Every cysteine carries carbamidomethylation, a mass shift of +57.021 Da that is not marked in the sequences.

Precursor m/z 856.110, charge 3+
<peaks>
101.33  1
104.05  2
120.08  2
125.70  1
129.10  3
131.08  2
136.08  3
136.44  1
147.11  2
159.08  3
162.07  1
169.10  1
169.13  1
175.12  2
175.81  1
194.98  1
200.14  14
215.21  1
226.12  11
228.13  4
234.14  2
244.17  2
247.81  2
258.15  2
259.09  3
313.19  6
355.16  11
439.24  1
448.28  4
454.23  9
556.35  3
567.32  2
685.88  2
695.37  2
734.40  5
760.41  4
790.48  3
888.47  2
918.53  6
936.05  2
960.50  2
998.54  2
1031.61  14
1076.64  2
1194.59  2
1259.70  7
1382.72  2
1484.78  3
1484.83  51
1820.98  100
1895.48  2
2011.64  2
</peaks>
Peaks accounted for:
104.05	imm M
129.10	y1-H2O
131.08	a2
147.11	y1
159.08	b2
244.17	y2
258.15	b3
313.19	int PSK
439.24	int PPMI
556.35	y5
1820.98	y17
Leading candidate: SAVEEMVPPMIEGVVLEEAPSKPK (90%)
Elemental formula: C113H188N26O37S2 | Monoisotopic mass: 2565.3070 Da | Share of listed intensity explained: 40% | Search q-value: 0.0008 | Source protein: asparagine--tRNA ligase (Tb04.1H19.630, Q584F6) | Location: 247-270 | Species: Trypanosoma brucei

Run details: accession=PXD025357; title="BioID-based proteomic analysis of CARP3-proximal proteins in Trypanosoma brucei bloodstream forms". The specimen is from Trypanosoma brucei. The digesting enzyme was trypsin. For these measurements the instrument was Q Exactive. The software merged each recognised isotope cluster into one peak at charge 1.